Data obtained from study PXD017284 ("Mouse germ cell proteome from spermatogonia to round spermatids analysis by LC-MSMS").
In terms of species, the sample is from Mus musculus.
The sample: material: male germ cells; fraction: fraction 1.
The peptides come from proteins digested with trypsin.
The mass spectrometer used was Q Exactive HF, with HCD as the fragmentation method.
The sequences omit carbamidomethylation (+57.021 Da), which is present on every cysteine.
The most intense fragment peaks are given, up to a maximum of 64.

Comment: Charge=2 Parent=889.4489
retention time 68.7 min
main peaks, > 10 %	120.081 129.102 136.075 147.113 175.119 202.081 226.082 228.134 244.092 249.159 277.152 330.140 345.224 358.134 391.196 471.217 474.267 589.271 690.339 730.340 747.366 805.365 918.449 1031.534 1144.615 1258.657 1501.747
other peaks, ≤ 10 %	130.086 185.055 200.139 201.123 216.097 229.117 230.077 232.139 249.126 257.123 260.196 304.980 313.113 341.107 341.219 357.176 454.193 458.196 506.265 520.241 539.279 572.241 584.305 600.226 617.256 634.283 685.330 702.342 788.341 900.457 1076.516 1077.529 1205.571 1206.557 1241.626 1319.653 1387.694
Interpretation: YINENLIIN(deam)TDELGR [confident, 99%]
PTMs: deamidation on N9
Calculated monoisotopic mass: 1776.8894 Da
Mass error: -3.5 ppm
Intensity explained: 76%
Cleavages seen: 12 of 14
Protein: T-complex protein 1 subunit alpha (Tcp1, P11983)
Location: 131-145
Organism: Mus musculus
Explained peaks: imm. Y 136.08; y1 175.12; int. IN-CO 200.14; int. IN(deam)-CO 201.12; int. NE-CO 216.10; int. NE-H2O 226.08; int. IN 228.13; int. IN(deam) 229.12; y2 232.14; int. NE 244.09; a2 249.16; b2 277.15; int. NLI 341.22; y3 345.22; int. INE 357.18; int. NEN 358.13; b3 391.20; int. INEN 471.22; y4 474.27; b4 520.24; b5-NH3 617.26; b5 634.28; y6 690.34; b6-NH3 730.34; b6 747.37; y7-NH3 788.34; y7 805.37; y8 918.45; y9 1031.53; y10 1144.62; y11-NH3 1241.63; y11 1258.66; y12 1387.69; y13 1501.75